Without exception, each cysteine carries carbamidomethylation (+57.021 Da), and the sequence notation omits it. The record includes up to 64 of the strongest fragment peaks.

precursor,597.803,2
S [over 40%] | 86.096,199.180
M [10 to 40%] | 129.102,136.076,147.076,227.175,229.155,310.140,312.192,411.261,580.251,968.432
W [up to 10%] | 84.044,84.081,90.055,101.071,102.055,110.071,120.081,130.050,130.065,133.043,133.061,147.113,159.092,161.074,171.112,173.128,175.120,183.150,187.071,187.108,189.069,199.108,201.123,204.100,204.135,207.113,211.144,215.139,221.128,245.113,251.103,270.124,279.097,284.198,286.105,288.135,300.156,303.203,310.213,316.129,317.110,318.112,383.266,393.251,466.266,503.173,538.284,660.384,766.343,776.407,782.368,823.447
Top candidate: LIGESNDYVGK (secure, 99%)
Chemical formula: C52H83N13O19 | Calculated mass: 1193.5928 Da | Explained intensity: 59% | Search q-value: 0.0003 | Observed mass: 1193.591 Da
What each peak is:
147.113	y1
204.135	y2
303.203	y3
466.266	y4
782.368	y7
968.432	y9
227.175	b2
284.198	b3
129.102	y1-H2O
187.108	y2-NH3
199.180	a2
171.112	internal-IG
187.071	internal-GE
251.103	internal-DY-CO
279.097	internal-DY
300.156	internal-IGE
317.110	internal-SND
84.044	immonium E-H2O
84.081	immonium K-NH3
86.096	immonium L/I
102.055	immonium E
136.076	immonium Y

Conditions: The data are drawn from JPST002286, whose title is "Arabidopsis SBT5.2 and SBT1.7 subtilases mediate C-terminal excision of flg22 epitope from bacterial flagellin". The study sought Arabidopsis apoplastic proteases that cleave bacterial flagellin at the C-terminus of the flg22 epitope. Proteins secreted into submerged culture medium were separated by native two-dimensional electrophoresis, active gel pieces were found with a fluorescence-quenching substrate and identified by in-gel digestion proteomics. Flagellin digests made with medium from wild-type and subtilase mutant plants were compared, and the leaf apoplast proteome was compared with the submerged culture medium proteome. Apoplastic fluid or o-chlorophenol-extracted culture medium proteins (or gel pieces) reduced with TCEP, alkylated, Lys-C/trypsin digested, C18 desalted; flagellin digests extracted without trypsin. Nano-LC C18, Q Exactive DDA, HCD top10. Recorded for this sample: organism: Arabidopsis thaliana; strain: Columbia; material: leaf apoplastic fluid; genotype: wild type; extract: Lys-C/trypsin digest. Enzyme: trypsin. Peptides were fragmented with HCD and the spectra were recorded on Q Exactive.